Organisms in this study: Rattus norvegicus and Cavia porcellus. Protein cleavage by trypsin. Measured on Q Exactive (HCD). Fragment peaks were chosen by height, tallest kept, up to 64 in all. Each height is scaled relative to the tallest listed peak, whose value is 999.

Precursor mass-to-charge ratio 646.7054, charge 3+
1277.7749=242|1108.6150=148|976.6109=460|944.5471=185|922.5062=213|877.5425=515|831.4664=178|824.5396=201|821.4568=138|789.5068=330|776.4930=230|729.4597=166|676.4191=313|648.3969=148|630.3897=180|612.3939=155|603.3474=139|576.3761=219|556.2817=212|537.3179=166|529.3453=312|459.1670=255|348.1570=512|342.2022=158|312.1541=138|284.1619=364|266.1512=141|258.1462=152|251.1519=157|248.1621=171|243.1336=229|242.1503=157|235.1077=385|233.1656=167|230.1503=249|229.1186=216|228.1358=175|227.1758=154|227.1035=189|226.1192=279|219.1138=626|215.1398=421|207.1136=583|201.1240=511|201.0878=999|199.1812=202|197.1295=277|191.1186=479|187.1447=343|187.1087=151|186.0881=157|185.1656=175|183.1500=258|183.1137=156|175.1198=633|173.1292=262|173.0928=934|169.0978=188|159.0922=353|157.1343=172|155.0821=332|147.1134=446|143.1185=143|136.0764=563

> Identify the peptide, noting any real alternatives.
AEFAEISTIVTSLTKVTK
How sure: 99%

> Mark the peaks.
ion	m/z
y1	147.1134
a2	173.0928
b2	201.0878
y2-H2O	230.1503
y2	248.1621
b3	348.1570
y5	576.3761
y12-H2O^2	630.3897
y7	776.4930
y8	877.5425
y9	976.6109
y12	1277.7749

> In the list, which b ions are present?
b2 and b3.

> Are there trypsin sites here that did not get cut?
1; cleavage was missed after K15.

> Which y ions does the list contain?
y1, y2, y5, y7, y8, y9 and y12.